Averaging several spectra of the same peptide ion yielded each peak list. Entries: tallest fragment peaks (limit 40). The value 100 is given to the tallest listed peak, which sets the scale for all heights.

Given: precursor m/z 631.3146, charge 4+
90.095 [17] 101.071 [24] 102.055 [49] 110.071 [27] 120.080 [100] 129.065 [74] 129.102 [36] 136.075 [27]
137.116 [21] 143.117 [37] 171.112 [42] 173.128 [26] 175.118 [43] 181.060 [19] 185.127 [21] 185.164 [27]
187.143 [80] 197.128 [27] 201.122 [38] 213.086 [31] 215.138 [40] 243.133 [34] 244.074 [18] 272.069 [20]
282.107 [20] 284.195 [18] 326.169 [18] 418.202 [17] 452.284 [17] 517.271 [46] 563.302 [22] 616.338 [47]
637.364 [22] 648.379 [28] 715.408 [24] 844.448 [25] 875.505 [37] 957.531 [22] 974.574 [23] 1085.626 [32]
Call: ECTLETLEEM(ox)LEKLEVVVNER, probability 90%
Modifications: oxidation on M10
Formula: C106H180N26O40S2
Monoisotopic mass: 2521.2292 Da
Intensity explained: 24%
Bond coverage: 8 of 20
Protein: DNA-binding protein H-NS (hns, P0ACF8)
Stretches of unproven order: E1-E12, N19-E20
Fragment assignments: 102.055 (a1+), 175.118 (y1+), 418.202 (y3+), 517.271 (y4+), 616.338 (y5+), 715.408 (y6+), 844.448 (y7+), 957.531 (y8+), 1085.626 (y9+)

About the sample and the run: Derived from Escherichia coli. Fragmented by HCD.